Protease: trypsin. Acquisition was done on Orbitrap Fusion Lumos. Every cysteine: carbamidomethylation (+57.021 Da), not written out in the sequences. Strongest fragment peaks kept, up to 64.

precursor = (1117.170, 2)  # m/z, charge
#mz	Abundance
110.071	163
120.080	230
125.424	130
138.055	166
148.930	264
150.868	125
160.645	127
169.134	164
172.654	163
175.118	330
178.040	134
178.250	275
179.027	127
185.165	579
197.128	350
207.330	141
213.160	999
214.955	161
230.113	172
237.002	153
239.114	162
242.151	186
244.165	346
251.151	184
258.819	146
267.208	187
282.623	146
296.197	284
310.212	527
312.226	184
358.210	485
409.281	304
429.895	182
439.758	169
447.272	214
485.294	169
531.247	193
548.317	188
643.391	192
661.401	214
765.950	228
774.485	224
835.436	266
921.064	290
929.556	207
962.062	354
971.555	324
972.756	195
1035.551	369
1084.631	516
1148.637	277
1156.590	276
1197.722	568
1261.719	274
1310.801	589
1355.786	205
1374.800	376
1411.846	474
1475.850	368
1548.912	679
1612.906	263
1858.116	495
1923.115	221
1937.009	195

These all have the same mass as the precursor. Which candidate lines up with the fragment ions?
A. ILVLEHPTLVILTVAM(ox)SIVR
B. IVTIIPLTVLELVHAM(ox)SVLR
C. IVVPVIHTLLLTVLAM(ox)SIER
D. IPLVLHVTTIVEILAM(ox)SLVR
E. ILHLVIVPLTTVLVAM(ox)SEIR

Answer: C, IVVPVIHTLLLTVLAM(ox)SIER. Matches (b and y ions) = 1 for A, 2 for B, 11 for C, 1 for D and 1 for E.

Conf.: secure
Matched peaks: {"175.118": "y1", "835.436": "y7", "1035.551": "y9", "1148.637": "y10", "1261.719": "y11", "1374.800": "y12", "1475.850": "y13", "1612.906": "y14", "213.160": "b2", "312.226": "b3", "409.281": "b4", "971.555": "y9-CH4SO", "1084.631": "y10-CH4SO", "1197.722": "y11-CH4SO", "1310.801": "y12-CH4SO", "1411.846": "y13-CH4SO", "1548.912": "y14-CH4SO", "1858.116": "y17-CH4SO", "185.165": "a2", "296.197": "int(VVP)", "310.212": "int(PVI)", "447.272": "int(PVIH)", "548.317": "int(PVIHT)", "661.401": "int(PVIHTL)", "110.071": "imm H"}